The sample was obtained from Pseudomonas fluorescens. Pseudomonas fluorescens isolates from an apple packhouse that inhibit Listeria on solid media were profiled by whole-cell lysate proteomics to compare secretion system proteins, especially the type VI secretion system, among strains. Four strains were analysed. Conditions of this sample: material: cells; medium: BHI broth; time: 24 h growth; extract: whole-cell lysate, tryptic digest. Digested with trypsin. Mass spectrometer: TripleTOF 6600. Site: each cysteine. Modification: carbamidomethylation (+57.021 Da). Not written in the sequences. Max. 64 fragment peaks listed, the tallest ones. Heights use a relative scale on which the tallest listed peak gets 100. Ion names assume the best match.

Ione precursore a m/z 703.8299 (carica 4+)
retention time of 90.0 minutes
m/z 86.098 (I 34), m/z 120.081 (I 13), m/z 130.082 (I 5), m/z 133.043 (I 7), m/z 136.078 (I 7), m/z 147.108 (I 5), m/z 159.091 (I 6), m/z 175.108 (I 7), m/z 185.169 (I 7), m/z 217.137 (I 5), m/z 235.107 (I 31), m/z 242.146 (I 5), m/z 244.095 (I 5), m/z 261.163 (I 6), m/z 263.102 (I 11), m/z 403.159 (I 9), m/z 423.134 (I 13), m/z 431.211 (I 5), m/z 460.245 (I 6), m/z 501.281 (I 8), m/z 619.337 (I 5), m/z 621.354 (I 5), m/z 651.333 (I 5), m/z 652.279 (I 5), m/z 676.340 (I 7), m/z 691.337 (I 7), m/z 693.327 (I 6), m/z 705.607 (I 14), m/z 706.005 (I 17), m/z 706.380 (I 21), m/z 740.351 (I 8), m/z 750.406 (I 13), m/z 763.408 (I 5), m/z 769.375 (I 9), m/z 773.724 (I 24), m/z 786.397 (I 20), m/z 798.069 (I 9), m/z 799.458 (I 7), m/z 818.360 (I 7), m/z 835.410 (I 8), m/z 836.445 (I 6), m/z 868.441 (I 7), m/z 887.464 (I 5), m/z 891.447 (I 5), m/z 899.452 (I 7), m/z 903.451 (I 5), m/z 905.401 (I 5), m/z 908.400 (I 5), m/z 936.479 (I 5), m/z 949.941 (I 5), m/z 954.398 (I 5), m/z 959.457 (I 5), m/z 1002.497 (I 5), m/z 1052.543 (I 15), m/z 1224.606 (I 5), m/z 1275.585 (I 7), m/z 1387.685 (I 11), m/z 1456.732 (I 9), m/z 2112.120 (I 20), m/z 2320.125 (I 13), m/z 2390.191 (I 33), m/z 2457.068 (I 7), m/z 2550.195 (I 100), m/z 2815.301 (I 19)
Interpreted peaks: 2550.195 -> y22, 86.098 -> imm(L/I), 2390.191 -> y21, 235.107 -> a2, 773.724 -> y20^3, 423.134 -> b3, 120.081 -> imm(F), 263.102 -> b2, 1456.732 -> y12, 899.452 -> y15^2, 133.043 -> imm(C(cam)), 136.078 -> imm(Y), 1275.585 -> y22^2, 244.095 -> int(NE)
Peptide call: DFCAGPTHEEVITDLMRNELSSYK
Match confidence: possible, 60%
Alternatives: another sequence or form (possible, 40%)